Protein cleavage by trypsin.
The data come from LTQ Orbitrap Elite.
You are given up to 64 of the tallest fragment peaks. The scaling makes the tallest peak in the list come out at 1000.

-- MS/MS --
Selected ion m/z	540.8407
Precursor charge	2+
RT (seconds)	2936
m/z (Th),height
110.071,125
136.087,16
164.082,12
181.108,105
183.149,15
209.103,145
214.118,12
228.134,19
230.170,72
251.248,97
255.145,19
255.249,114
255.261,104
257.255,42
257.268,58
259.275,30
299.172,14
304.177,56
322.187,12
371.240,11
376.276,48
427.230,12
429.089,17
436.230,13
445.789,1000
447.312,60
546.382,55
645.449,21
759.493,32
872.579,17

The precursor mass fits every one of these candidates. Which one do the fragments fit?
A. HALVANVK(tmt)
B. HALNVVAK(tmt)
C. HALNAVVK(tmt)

B
Matched b and y ions stand at 5 for A, 9 for B and 7 for C.

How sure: 0.99
What each peak is:
110.071  imm. H
181.108  a2
209.103  b2
230.170  whole tag
299.172  int ALN
304.177  b3-H2O
322.187  b3
376.276  y1
436.230  b4
447.312  y2
546.382  y3
645.449  y4
759.493  y5
872.579  y6